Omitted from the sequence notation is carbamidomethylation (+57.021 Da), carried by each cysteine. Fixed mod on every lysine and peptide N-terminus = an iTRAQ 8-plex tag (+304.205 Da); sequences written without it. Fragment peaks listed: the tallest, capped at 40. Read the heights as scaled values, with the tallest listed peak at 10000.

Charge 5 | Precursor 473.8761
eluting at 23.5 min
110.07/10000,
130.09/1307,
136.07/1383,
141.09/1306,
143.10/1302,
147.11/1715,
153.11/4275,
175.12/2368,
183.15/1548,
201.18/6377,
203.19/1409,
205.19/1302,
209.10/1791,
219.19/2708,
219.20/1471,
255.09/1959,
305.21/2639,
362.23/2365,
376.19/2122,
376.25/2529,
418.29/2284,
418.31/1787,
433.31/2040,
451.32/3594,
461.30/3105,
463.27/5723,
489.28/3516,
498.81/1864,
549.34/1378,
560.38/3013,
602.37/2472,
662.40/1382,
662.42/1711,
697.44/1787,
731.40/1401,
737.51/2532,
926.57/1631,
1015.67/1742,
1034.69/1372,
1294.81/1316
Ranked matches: {"GVVHIDVIMLAHNPGGK": 0.90}
Modified residues: only the fixed ones | Formula: C92[13C]14H177N29[15N]2O27S | Monoisotopic mass: 2364.3561 Da | Explained intensity: 34% | Observed mass: 2364.344 Da
Labelled peaks: Imm-H (110.07); b1 (362.23); a2 (433.31); y1 (451.32); b2 (461.30); b6(2+) (463.27); b3 (560.38); y4 (662.42); b4 (697.44)

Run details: The sample under study is from Arachis hypogaea. The sample: run type: fraction series; material: shell; extract: high-pH reversed-phase peptide fraction; itraq channels: mixed treatment conditions. Proteins were cut into peptides with trypsin. Mass spectrometer used: TripleTOF 5600.